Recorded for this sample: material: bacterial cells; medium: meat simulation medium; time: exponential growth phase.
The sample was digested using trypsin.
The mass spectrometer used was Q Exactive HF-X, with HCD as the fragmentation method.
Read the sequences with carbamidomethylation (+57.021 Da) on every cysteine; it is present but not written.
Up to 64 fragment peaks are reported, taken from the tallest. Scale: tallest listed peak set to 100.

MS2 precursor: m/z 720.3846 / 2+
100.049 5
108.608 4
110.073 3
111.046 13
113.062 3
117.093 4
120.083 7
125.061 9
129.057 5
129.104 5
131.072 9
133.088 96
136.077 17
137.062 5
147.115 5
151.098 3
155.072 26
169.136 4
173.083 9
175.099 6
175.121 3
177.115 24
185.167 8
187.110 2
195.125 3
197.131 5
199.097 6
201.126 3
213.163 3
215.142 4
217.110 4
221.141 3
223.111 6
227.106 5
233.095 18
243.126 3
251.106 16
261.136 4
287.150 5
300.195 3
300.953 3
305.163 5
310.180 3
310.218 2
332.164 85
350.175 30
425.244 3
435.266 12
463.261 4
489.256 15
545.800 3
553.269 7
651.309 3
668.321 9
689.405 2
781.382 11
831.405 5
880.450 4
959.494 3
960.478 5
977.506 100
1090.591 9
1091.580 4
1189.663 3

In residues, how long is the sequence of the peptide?
12 amino acid residues.

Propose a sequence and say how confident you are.
YSVIPVLDNEYK [near certain, 99%]

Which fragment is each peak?
y1	147.115
y2	310.180
y4	553.269
y6	781.382
y7	880.450
y8	977.506
y8²⁺	489.256
y9	1090.591
y9²⁺	545.800
y10	1189.663
b2	251.106
b3	350.175
b4	463.261
y1-H2O	129.104
y8-H2O	959.494
y8-NH3	960.478
b2-H2O	233.095
b3-H2O	332.164
a2	223.111
a4	435.266
int PV-CO	169.136
int VI-CO	185.167
int SV	187.110
int PV	197.131
int VI	213.163
int SVI	300.195
int VIP	310.218
int PVLD	425.244
imm. Y	136.077

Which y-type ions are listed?
y1, y2, y4, y6, y7, y8, y9 and y10.

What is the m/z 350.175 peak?
m/z 350.175: b3, the first 3 residues (YSV), charge 1+.